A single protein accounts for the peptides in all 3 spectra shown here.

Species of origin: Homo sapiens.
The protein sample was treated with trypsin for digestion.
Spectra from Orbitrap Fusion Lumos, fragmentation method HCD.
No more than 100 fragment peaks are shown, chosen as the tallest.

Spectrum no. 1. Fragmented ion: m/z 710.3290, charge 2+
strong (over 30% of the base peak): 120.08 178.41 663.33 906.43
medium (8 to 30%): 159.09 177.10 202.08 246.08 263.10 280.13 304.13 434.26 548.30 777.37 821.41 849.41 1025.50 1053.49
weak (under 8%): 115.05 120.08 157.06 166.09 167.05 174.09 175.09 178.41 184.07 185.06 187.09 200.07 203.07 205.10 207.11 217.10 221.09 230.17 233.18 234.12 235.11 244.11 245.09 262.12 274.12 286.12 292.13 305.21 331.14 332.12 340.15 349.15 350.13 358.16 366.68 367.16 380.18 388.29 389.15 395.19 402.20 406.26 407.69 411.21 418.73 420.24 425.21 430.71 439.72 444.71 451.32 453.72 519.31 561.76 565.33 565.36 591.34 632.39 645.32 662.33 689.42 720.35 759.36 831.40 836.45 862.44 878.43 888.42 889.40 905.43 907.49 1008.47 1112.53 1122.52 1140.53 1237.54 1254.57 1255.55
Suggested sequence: [TMTpro]-ENDWGFSNF - 0.99
Annotated peaks:
120.08: imm. F
159.09: imm. W
166.09: y1+
174.09: SN-CO internal
177.10: GF-CO internal
184.07: SN-H2O internal
202.08: SN internal
205.10: GF internal
207.11: FS-CO internal
217.10: FS-H2O internal
235.11: FS internal
244.11: WG internal
262.12: y2-H2O+
263.10: y2-NH3+
274.12: GFS-H2O internal
280.13: y2+
292.13: GFS internal
305.21: cleaved tag
349.15: y3-H2O+
350.13: y3-NH3+
367.16: y3+
406.26: a1+
434.26: b1+
548.30: b2+
645.32: b3-H2O+
663.33: b3+
821.41: a4+
831.40: b4-H2O+
849.41: b4+
878.43: a5+
888.42: b5-H2O+
889.40: b5-NH3+
906.43: b5+
1025.50: a6+
1053.49: b6+
1112.53: a7+
1122.52: b7-H2O+
1140.53: b7+
1237.54: b8-NH3+
1254.57: b8+

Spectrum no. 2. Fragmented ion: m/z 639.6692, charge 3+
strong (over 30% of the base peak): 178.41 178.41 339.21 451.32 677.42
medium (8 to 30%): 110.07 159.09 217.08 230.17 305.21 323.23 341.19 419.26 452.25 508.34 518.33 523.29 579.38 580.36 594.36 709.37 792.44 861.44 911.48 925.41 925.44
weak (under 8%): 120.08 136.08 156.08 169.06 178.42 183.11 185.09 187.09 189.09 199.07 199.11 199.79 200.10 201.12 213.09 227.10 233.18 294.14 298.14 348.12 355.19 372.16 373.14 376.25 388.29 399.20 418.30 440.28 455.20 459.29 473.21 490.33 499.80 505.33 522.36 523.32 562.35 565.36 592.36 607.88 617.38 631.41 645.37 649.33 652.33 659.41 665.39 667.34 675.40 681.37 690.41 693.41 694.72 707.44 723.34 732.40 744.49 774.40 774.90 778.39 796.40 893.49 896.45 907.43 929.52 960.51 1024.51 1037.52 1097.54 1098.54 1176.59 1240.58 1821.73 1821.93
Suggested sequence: [TMTpro]-M[Oxidation]AWSEVTDPEK[TMTpro] - 0.99
Annotated peaks:
159.09: imm. W
305.21: cleaved tag
339.21: y3++
451.32: y1+
452.25: b1+
459.29: b2-CH4SO+
523.29: b2+
562.35: y2-H2O+
580.36: y2+
645.37: b3-CH4SO+
677.42: y3+
681.37: a3+
709.37: b3+
732.40: b4-CH4SO+
778.39: b4-H2O+
792.44: y4+
796.40: b4+
861.44: b5-CH4SO+
893.49: y5+
907.43: b5-H2O+
925.44: b5+
960.51: b6-CH4SO+
1024.51: b6+
1176.59: b8-CH4SO+
1240.58: b8+

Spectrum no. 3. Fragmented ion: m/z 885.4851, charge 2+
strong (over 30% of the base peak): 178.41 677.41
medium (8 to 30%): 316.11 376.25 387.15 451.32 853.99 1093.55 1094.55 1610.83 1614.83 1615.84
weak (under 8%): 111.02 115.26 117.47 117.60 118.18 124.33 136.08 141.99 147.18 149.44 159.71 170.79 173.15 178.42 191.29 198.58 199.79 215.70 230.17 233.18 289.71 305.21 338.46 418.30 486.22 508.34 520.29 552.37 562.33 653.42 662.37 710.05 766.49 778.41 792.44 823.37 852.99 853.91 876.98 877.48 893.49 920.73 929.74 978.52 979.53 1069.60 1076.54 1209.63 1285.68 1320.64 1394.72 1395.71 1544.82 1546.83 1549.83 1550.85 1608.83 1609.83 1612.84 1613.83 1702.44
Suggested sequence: [TMTpro]-AWSEVTDPEK[TMTpro] - 0.99
Annotated peaks:
305.21: cleaved tag
376.25: b1+
451.32: y1+
562.33: b2+
677.41: y3+
778.41: b4+
792.44: y4+
876.98: precursor-NH3++
877.48: b5+
893.49: y5+
978.52: b6+
1093.55: b7+
1094.55: b7+ M+1
1394.72: y9+

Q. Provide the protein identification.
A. Ubiquitin carboxyl-terminal hydrolase 7 (USP7, Q93009).

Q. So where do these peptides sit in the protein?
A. ENDWGFSNF (162-170), MAWSEVTDPEK (171-181), AWSEVTDPEK (172-181).

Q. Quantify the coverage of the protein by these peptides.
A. The coverage comes to 20 of 1102 residues, or 2%.